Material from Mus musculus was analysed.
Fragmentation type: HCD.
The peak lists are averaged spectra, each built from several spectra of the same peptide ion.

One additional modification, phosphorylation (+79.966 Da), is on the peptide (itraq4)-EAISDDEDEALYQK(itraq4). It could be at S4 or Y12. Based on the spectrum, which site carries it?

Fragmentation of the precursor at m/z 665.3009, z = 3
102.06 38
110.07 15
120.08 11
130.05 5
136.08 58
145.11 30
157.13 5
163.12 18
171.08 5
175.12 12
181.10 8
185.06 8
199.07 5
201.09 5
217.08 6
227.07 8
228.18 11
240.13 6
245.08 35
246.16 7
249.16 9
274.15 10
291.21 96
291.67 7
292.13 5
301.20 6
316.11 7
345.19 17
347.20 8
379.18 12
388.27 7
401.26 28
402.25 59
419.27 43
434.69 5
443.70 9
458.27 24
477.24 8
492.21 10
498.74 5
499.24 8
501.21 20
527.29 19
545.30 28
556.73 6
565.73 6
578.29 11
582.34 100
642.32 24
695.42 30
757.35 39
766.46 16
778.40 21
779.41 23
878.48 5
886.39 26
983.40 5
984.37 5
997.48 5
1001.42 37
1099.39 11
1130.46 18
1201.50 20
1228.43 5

Supporting ion data: y3 at 582.34, y4 at 695.42 and y5 at 766.46. Fit: S4, not Y12. With the modification at S4, the peptide reads (itraq4)-EAIS(ph)DDEDEALYQK(itraq4).

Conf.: confident
Labelled peaks: 291.21 is y1, 419.27 is y2, 582.34 is y3, 291.67 is y3^2+, 695.42 is y4, 766.46 is y5, 274.15 is b1, 345.19 is b2, 458.27 is b3, 984.37 is b7, 1099.39 is b8, 1228.43 is b9, 401.26 is y2-H2O, 402.25 is y2-NH3, 878.48 is y6-NH3, 527.29 is b4-H3PO4, 642.32 is b5-H3PO4, 757.35 is b6-H3PO4, 886.39 is b7-H3PO4, 1001.42 is b8-H3PO4, 1130.46 is b9-H3PO4, 1201.50 is b10-H3PO4, 246.16 is a1, 201.09 is internal EA, 217.08 is internal DE-CO, 227.07 is internal DE-H2O, 245.08 is internal DE, 292.13 is internal YQ, 316.11 is internal DEA, 477.24 is internal EALY, 102.06 is imm. E, 136.08 is imm. Y, 145.11 is tag ion